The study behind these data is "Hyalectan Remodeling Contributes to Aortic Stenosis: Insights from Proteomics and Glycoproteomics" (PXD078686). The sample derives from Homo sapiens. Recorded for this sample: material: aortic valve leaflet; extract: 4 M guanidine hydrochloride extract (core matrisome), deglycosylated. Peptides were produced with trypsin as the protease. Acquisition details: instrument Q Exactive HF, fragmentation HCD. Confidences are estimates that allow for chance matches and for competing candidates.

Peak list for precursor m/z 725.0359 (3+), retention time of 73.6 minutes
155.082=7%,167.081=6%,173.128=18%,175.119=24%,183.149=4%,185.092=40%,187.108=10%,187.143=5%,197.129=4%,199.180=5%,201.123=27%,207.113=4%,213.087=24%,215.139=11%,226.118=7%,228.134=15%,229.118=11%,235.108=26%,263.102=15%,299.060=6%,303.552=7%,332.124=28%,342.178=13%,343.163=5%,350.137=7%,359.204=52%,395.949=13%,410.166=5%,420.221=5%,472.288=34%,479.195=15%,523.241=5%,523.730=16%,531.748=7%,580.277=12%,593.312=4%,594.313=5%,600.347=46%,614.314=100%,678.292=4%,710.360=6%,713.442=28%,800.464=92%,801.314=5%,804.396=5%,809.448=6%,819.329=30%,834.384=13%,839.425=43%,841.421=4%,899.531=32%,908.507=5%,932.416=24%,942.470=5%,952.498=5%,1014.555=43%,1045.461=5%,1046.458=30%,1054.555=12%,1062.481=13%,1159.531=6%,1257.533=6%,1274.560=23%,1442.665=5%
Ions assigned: 175.119 = y1 +R | 359.204 = y3 +PS | 472.288 = y4 +L | 600.347 = y5 +Q | 800.464 = y7 +SL | 899.531 = y8 +V | 1014.555 = y9 +D | 213.087 = b2 +(+26)-DA | 819.329 = b7 | 410.166 = b7^2 | 932.416 = b8 +L | 1046.458 = b9 +N | 523.730 = b9^2 | 1159.531 = b10 +L | 580.277 = b10^2 | 1274.560 = b11 +D | 342.178 = y3-NH3 | 228.134 = y4-NH3^2 | 801.314 = b7-H2O | 1257.533 = b11-NH3 | 1442.665 = b13-H2O | 185.092 = a2 | 173.128 = SL-CO internal | 187.108 = VS internal | 201.123 = SL internal | 229.118 = LD internal | 343.163 = NLD internal
Proposed sequence: (+26)-DAPDHQELNLDVSLQLPSR
Reliability: low, 55%
Neutral mass: 2172.086 Da